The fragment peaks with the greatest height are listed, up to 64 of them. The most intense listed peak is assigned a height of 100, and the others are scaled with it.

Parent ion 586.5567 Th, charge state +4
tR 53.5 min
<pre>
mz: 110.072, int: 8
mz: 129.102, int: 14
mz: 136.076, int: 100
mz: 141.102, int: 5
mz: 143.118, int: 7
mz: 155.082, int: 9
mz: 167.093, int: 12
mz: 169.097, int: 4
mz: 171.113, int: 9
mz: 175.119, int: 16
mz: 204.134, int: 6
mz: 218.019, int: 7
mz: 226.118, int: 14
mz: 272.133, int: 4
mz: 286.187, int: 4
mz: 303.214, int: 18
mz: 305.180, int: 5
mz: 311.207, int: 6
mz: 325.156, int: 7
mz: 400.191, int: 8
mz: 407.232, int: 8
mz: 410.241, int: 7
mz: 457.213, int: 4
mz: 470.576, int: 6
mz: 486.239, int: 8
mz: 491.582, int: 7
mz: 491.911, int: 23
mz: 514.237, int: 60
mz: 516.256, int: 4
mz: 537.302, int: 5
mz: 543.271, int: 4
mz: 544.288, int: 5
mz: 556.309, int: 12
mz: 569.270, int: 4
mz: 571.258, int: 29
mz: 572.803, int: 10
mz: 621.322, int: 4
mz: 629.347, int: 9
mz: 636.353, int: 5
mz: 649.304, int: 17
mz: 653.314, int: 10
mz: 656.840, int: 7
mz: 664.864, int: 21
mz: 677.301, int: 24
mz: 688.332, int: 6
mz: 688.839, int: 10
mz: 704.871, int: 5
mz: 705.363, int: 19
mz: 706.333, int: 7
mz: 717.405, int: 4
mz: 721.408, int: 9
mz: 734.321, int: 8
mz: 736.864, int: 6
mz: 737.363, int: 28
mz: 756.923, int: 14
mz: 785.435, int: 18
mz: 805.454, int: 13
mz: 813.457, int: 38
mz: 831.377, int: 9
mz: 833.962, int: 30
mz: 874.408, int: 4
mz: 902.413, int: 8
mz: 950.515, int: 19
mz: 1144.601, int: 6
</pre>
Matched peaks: H immonium at 110.072, Y immonium at 136.076, int VA-CO at 143.118, int PG at 155.082, int VA at 171.113, y1+ at 175.119, int PGA at 226.118, b2+ at 272.133, y2-NH3+ at 286.187, y2+ at 303.214, b3+ at 400.191, y7++ at 407.232, int PGAIA at 410.241, a4+ at 486.239, b4+ at 514.237, b14+++ at 543.271, y15+++ at 556.309, y9++ at 572.803, y10++ at 629.347, a5+ at 649.304, y11++ at 664.864, b5+ at 677.301, b12-NH3++ at 688.839, y12++ at 721.408, y13++ at 756.923, y14++ at 785.435, y7+ at 813.457, b7+ at 831.377, y15++ at 833.962, b8+ at 902.413, y8+ at 950.515, y9+ at 1144.601
Ranked matches:
  RDQNYPGAIAIH(+57.02)HPNVAEKR 85%
PTMs: carbamidomethylation on H12; Formula: C101H159N35O30; Explained intensity: 66%; Cleavages seen: 15 of 19; From protein: Protease 1 (P15636); Protein positions: 342-361; Order not fixed by the main ion series: R1-D2, N15-E18

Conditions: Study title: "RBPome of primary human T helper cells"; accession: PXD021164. The material is from Homo sapiens. Sample conditions: material: CD4+ T helper cells (TH0 culture); treatment: UV crosslinking; extract: oligo-dT RNA interactome capture eluate, RNase treated. The digesting enzyme was trypsin. Acquisition details: instrument Q Exactive HF, fragmentation HCD.